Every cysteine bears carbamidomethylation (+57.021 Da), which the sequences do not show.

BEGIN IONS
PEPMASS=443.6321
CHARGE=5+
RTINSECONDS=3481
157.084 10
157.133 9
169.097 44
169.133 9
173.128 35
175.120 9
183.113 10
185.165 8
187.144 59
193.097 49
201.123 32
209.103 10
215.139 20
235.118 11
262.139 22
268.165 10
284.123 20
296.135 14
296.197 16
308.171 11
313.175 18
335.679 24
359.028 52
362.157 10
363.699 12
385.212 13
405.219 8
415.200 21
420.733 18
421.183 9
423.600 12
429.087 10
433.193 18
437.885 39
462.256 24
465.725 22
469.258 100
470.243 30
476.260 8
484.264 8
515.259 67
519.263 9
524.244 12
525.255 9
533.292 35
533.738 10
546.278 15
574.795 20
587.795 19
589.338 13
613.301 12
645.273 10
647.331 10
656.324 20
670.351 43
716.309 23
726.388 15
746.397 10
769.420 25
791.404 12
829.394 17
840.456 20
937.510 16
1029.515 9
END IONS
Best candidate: VTLASHHPADFTPAVHASLDK
Match confidence: 0.99
Next best: none close
Formula: C99H152N28O30; Precursor error: +0.5 ppm; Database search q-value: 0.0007; Precursor neutral mass: 2213.124 Da; Termini: one end was not made by the enzyme
Fragment ions: 169.10 -> PA internal, 173.13 -> a2, 183.11 -> b2-H2O, 187.14 -> TL-CO internal, 201.12 -> b2, 209.10 -> HA internal, 215.14 -> TL internal, 235.12 -> HP internal, 262.14 -> y2, 268.17 -> PAV internal, 284.12 -> PAD internal, 296.14 -> ASH internal, 296.20 -> b3-H2O, 308.17 -> AVH internal, 313.18 -> y9+++, 335.68 -> y6++, 362.16 -> SHH internal, 385.21 -> y7++, 420.73 -> y8++, 421.18 -> HPAD internal, 433.19 -> ASHH internal, 462.26 -> y4, 469.26 -> y9++, 476.26 -> PAVHA internal, 515.26 -> b10++, 533.29 -> y5, 670.35 -> y6, 746.40 -> b7, 769.42 -> y7, 840.46 -> y8, 937.51 -> y9, 1029.52 -> b10

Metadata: The sample: genotype: wild type; material: lung. Digestion of the proteins employed trypsin. Precursor fragmentation: HCD.